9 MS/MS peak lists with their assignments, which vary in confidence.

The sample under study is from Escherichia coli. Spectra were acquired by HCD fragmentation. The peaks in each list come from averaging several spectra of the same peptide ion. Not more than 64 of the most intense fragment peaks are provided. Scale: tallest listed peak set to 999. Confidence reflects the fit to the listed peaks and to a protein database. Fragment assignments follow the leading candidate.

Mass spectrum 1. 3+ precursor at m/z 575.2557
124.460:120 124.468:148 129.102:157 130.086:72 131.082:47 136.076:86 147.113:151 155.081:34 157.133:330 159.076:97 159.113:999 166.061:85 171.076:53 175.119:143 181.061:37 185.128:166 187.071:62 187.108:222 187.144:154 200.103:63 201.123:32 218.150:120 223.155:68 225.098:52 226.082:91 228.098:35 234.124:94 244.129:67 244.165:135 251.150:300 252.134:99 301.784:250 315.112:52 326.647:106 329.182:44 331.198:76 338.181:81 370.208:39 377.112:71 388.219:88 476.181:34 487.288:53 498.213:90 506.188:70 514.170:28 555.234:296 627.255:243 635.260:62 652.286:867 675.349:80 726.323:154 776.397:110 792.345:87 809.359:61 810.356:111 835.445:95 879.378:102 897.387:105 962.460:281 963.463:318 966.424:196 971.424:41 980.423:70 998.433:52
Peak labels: 136.076 Y immonium; 175.119 y1; 223.155 a2; 251.150 b2; 315.112 int. PGC[Carbamidomethyl]; 326.647 y5^2; 338.181 b3; 377.112 int. SC[Carbamidomethyl]E; 476.181 int. SC[Carbamidomethyl]EV; 498.213 b4; 514.170 int. HSC[Carbamidomethyl]E; 555.234 y4; 627.255 b5; 635.260 y5-17; 652.286 y5; 726.323 b6; 792.345 y7-18; 809.359 b7-18; 810.356 y7; 879.378 y8-18; 897.387 y8; 971.424 b9; 980.423 y9-18; 998.433 y9
Peptide candidates:
1. LHSC[Carbamidomethyl]EVTSGTPGC[Carbamidomethyl]YR [0.99]
Matched intensity: 38% | Protein's organism: Escherichia coli

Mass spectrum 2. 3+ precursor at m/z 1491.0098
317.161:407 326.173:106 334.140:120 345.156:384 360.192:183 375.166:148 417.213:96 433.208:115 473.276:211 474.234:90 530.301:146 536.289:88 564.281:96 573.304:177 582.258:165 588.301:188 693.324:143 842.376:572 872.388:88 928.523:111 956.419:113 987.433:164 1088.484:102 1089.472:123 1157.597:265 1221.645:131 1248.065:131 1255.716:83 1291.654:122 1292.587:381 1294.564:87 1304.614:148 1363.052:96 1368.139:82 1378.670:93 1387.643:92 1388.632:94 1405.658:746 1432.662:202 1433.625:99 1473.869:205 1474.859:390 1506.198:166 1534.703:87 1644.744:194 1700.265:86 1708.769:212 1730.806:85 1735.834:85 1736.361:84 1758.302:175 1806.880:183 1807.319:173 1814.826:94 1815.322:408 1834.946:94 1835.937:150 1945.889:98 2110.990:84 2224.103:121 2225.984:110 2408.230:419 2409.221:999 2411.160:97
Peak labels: 334.140 int. GFE; 360.192 int. PYV; 375.166 int. NPY; 417.213 int. PYVG; 433.208 int. VGFE; 474.234 int. VNPY; 564.281 int. PYVGF; 582.258 y5; 693.324 int. PYVGFE; 842.376 y7; 872.388 b7; 956.419 y8; 987.433 b8; 1088.484 b9; 1089.472 b9 13C; 1248.065 b22^2; 1292.587 b11; 1304.614 b23^2; 1387.643 b12-18; 1388.632 b12-17; 1405.658 b12; 1432.662 b27^2; 1506.198 b28^2; 1534.703 b29^2; 1644.744 b31^2; 1700.265 b32-17^2; 1708.769 b32^2; 1758.302 b33^2; 1815.322 b34^2
Peptide candidates:
1. LGWSQYHDTGFIPNN[Deamidated]GPTHENQLGAGAFGGYQVNPYVGFEM [0.55]
2. LGWSQYHDTGFIPNNGPTHEN[Deamidated]QLGAGAFGGYQVNPYVGFEM [0.25]
3. LGWSQYHDTGFIPN[Deamidated]NGPTHENQLGAGAFGGYQVNPYVGFEM [0.05]
The doubt is over which residue is modified.

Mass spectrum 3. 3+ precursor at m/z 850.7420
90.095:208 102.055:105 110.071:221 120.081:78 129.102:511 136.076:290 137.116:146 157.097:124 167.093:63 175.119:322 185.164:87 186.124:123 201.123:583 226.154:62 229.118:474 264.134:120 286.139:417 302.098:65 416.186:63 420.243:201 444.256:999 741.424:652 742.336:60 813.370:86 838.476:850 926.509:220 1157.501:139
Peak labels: 102.055 E immonium; 136.076 Y immonium; 175.119 y1; 226.154 b2; 742.336 y6; 813.370 y7; 1157.501 y10
Peptide candidates:
1. KPDN[Deamidated]WEIVGKPQSQEAYGCMLR [0.60]
2. another sequence or form [0.40]

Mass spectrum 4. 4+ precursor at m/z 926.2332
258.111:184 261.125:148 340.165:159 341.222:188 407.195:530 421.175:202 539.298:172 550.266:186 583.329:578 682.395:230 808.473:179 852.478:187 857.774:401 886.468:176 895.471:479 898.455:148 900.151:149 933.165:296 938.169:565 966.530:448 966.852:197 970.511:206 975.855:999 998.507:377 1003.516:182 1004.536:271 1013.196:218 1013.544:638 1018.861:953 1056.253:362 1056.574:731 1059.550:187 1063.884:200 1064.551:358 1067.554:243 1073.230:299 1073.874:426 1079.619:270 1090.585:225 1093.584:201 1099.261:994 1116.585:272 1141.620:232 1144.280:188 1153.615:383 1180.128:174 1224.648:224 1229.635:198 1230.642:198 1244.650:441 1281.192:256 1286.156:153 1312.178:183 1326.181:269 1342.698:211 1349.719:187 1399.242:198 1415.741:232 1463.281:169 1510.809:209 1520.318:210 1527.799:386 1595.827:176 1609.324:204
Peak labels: 340.165 int. PQN; 341.222 int. NLL; 407.195 y3; 421.175 int. QEY; 808.473 b7; 900.151 b24^3; 933.165 y24^3; 938.169 b25^3; 975.855 b26^3; 1004.536 y8; 1013.544 b27^3; 1056.253 b28^3; 1056.574 b28^3 13C; 1099.261 b29^3; 1153.615 b30^3; 1180.128 b21-18^2; 1224.648 b22^2; 1281.192 b23^2; 1326.181 y23-17^2; 1349.719 b24^2; 1399.242 y24^2; 1463.281 b26^2; 1510.809 b27-18^2; 1609.324 y28-18^2
Peptide candidates:
1. LKPQNNLPELISGWRGELMAEALHNLLQEYPQ [0.90]
Matched intensity: 44% | Protein's organism: Escherichia coli

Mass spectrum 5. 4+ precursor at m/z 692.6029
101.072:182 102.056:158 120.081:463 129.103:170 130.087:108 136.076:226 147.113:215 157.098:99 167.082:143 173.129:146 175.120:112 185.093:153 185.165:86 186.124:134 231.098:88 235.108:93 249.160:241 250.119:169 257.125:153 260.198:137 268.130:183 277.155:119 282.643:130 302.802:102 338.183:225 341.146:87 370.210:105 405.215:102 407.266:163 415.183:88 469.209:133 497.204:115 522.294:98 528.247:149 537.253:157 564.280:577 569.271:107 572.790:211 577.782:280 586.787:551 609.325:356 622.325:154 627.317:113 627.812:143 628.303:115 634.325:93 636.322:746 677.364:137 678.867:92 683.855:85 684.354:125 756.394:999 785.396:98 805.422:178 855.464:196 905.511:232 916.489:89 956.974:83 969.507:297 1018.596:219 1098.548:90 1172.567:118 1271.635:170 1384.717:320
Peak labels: 101.072 Q immonium; 102.056 E immonium; 120.081 F immonium; 129.103 y1-18; 130.087 y1-17; 147.113 y1; 157.098 int. PS-28; 167.082 int. PS-18; 185.093 int. PS; 231.098 int. TE; 235.108 int. FS; 257.125 int. QQ; 260.198 y2; 407.266 y3; 415.183 int. PSTE; 497.204 int. FSDF; 522.294 y4; 528.247 b9-18^2; 537.253 b9^2; 577.782 b10-18^2; 586.787 b10^2; 609.325 y5; 627.317 b11-18^2; 627.812 b11-17^2; 628.303 int. PSTENV; 636.322 b11^2; 683.855 b12-18^2; 684.354 b12-17^2; 756.394 y6; 785.396 b6; 855.464 y7; 956.974 b17^2; 969.507 y8; 1098.548 y9; 1172.567 b10; 1271.635 b11; 1384.717 b12
Peptide candidates:
1. KRDEQQNSSVVLPSTENVFSDFIK [0.99]
Matched intensity: 64%

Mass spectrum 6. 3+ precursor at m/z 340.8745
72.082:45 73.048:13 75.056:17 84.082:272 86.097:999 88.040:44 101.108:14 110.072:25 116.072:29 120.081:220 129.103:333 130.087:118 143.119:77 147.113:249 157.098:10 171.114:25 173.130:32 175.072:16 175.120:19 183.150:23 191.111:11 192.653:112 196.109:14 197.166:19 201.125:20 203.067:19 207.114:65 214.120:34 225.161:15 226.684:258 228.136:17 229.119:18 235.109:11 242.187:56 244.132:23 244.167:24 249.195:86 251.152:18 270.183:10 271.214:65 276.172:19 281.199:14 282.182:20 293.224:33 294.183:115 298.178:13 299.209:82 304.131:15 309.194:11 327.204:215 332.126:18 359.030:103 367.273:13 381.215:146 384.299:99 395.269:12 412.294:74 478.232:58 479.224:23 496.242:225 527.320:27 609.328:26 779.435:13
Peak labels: 84.082 K-17 immonium; 86.097 L/I immonium; 88.040 D immonium; 101.108 K immonium; 120.081 F immonium; 129.103 y1-18; 130.087 y1-17; 143.119 int. GI-28; 147.113 y1; 171.114 int. GI; 175.072 int. DS-28; 191.111 y3^2; 201.125 int. LD-28; 203.067 int. DS; 207.114 int. SF-28; 225.161 b2-17; 229.119 int. LD; 235.109 int. SF; 242.187 b2; 271.214 a3; 276.172 y2-18; 281.199 b3-18; 282.182 b3-17; 294.183 y2; 299.209 b3; 381.215 y3; 384.299 a4; 395.269 b4-17; 412.294 b4; 478.232 y4-18; 496.242 y4; 609.328 y5; 779.435 y7
Peptide candidates:
1. LKGILDSFK [0.99]
Matched intensity: 73% | Protein's organism: Escherichia coli

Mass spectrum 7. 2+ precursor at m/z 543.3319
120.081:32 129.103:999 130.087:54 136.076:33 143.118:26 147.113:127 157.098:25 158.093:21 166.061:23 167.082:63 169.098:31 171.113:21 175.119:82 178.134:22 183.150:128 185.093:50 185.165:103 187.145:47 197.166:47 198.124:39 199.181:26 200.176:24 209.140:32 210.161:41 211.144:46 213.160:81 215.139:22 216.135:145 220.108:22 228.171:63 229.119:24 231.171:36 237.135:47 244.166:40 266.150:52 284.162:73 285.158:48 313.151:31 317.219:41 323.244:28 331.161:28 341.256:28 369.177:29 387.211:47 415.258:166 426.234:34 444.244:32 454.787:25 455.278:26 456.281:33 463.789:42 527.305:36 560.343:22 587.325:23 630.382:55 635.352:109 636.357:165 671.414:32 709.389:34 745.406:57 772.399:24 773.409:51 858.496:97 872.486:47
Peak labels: 200.176 a2; 210.161 b2-18; 211.144 b2-17; 213.160 y2-18; 228.171 b2; 231.171 y2; 323.244 b3-18; 341.256 b3; 415.258 y4; 456.281 b4; 630.382 y6; 671.414 b6; 745.406 y7; 858.496 y8
Peptide candidates:
1. KVLDSKPSVL [0.99]
Matched intensity: 19% | Protein's organism: Escherichia coli

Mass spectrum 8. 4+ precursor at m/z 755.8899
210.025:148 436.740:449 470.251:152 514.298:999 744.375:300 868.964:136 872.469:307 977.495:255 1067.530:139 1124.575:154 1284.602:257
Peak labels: 436.740 b8^2; 470.251 y3; 744.375 b7; 868.964 b16^2; 872.469 b8; 977.495 b18^2; 1067.530 y8; 1124.575 y9; 1284.602 y10
Peptide candidates:
1. KRMEAAGKPTDKPNLVC[Carbamidomethyl]GPVQIC[Carbamidomethyl]WHK [0.60]
2. another sequence or form [0.40]

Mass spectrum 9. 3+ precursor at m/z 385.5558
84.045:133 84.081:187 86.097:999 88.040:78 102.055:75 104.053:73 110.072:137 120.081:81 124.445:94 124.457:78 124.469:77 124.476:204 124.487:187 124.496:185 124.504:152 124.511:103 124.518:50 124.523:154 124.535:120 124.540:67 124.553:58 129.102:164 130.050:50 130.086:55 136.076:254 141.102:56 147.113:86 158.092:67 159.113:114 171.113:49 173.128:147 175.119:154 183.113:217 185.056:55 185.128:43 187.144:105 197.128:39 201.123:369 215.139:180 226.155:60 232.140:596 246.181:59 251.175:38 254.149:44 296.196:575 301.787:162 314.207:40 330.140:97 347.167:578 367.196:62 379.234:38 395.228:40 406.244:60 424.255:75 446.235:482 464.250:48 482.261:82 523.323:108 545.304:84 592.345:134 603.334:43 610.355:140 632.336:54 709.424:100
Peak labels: 84.081 K-17 immonium; 158.092 y1-17; 175.119 y1; 226.155 b2; 232.140 y2; 330.140 y3-17; 347.167 y3; 395.228 int. PPTV; 406.244 b4-18; 424.255 b4; 446.235 y4; 482.261 b10-17^2; 523.323 b5; 545.304 y5; 592.345 b6-18; 610.355 b6; 632.336 y6; 709.424 b7
Peptide candidates:
1. KPPTVSVVN[Deamidated]GR [0.99]
Matched intensity: 33% | Protein's organism: Escherichia coli